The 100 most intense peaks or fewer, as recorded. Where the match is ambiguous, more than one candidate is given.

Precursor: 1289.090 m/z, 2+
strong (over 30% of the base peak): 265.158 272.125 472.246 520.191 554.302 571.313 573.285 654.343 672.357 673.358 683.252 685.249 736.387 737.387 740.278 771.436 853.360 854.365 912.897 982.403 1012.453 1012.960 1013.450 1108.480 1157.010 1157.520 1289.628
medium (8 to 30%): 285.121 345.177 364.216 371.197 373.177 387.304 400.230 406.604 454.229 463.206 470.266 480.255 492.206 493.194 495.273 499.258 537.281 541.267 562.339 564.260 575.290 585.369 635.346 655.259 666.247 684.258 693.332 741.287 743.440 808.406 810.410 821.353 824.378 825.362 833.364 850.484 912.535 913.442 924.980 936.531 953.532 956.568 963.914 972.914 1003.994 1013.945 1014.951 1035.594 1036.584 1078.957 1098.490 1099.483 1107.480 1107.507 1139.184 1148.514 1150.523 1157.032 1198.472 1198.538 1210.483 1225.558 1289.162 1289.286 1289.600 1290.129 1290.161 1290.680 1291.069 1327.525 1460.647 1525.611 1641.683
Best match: C[+71.0371]DVMYGIEDTQDTVSLTVDGVVF (prob. 99%)
Chemical formula: C111H173N25O41S2
Calculated monoisotopic mass: 2576.1662 Da
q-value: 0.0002
From protein: Versican core protein (VCAN, P13611)
Location: 130-152
Protein's organism: Homo sapiens
Precursor neutral mass: 2576.165 Da
Order not shown by the fragments: C1-M4, D9-T10, Q11-V14, S15-L16, V18-G20, V22-F23
Fragment ions: y(2) at 265.158, y(3) at 364.216, y(6) at 635.346, y(7) at 736.387, b(4) at 520.191, b(5) at 683.252, b(6) at 740.278, b(7) at 853.360, b(8) at 982.403, b(10) at 1198.472, b(14) at 1641.683, b(13)-NH3 at 1525.611, a(5) at 655.259, a(7) at 825.362, VDG internal at 272.125, b(5) 13C at 684.258, b(6) 13C at 741.287, b(7) 13C at 854.365

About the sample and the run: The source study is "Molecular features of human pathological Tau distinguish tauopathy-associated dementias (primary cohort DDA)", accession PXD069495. In terms of species, the sample is from Homo sapiens. Recorded for this sample: material: cerebral cortex; clinical group: Alzheimer disease; extract: sarkosyl-insoluble fraction. Proteolytic enzyme: trypsin. Acquisition was done on timsTOF Pro.